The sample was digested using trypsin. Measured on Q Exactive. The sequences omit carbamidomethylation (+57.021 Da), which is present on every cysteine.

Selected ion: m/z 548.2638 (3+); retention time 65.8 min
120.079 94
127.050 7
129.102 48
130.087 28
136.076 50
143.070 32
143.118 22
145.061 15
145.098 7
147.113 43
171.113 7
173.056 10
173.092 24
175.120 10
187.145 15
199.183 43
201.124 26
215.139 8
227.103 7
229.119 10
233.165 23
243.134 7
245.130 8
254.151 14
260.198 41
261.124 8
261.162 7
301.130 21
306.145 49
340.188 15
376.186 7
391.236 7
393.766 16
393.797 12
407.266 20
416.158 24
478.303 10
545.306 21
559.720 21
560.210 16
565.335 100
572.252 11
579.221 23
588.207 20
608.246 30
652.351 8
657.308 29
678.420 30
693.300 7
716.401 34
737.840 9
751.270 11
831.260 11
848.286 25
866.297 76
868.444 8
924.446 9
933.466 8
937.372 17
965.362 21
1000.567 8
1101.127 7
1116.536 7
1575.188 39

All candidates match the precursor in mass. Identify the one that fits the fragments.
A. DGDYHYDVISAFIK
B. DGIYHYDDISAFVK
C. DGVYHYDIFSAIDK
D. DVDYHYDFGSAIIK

Answer: A
How many b and y ions match? 11 for A, 2 for B, 3 for C and 3 for D.

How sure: 99%
Ions assigned: 565.335 y5+, 120.079 immonium F, 866.297 b7+, 136.076 immonium Y, 306.145 int(SAF), 129.102 y1-H2O+, 147.113 y1+, 260.198 y2+, 678.420 y6+, 130.087 y1-NH3+, 201.124 int(IS), 848.286 b7-H2O+, 416.158 int(DYH), 579.221 int(DYHY), 233.165 int(FI-CO), 301.130 int(YH), 965.362 b8+, 588.207 b5+, 407.266 y3+, 937.372 a8+, 560.210 a5+, 145.061 a2+, 751.270 b6+, 478.303 y4+, 173.056 b2+, 261.162 int(FI)